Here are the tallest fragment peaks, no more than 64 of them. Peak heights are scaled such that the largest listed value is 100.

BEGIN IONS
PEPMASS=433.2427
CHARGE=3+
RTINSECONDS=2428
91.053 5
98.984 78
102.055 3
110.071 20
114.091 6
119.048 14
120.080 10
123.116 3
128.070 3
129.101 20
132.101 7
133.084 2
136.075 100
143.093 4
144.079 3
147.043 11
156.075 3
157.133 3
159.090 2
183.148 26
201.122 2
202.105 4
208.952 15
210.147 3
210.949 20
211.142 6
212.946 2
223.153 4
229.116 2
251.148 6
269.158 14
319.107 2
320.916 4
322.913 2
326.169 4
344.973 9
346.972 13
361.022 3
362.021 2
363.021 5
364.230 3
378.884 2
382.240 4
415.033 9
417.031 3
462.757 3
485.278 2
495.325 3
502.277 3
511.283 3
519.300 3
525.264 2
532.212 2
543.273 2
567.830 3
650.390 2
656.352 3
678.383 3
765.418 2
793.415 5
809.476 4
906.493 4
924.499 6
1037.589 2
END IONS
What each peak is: 132.10 y1, 269.16 y2, 382.24 y3, 495.33 y4, 809.48 y7, 924.50 y8, 462.76 y8++, 1037.59 y9, 519.30 y9++, 567.83 y10++, 378.88 y10+++, 114.09 y1-H2O, 251.15 y2-H2O, 364.23 y3-H2O, 906.49 y8-H2O, 326.17 internal PLD, 102.06 imm(E), 110.07 imm(H), 136.08 imm(Y)
Peptide candidates: {"YPLDGEKILHI": "99%"}
Monoisotopic mass: 1296.7078 Da; Explained intensity: 38%; Bonds covered: 8 of 10; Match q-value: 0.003; Protein: Actin-related protein 10 (ACTR10, Q9NZ32); Location: 248-258; Precursor neutral mass: 1296.706 Da; Order not shown by the fragments: G5-K7

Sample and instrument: The sample material stems from Homo sapiens. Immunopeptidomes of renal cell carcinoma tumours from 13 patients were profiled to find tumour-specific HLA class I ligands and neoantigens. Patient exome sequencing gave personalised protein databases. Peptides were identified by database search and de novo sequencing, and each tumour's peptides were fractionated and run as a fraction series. The sample: material: kidney tumour tissue; clinical group: renal cell carcinoma; extract: HLA class I immunopeptides (W6/32 immunoprecipitation); fraction: 6. Keep in mind that nobody digested this sample with a protease before measuring it. Instrument: Q Exactive HF.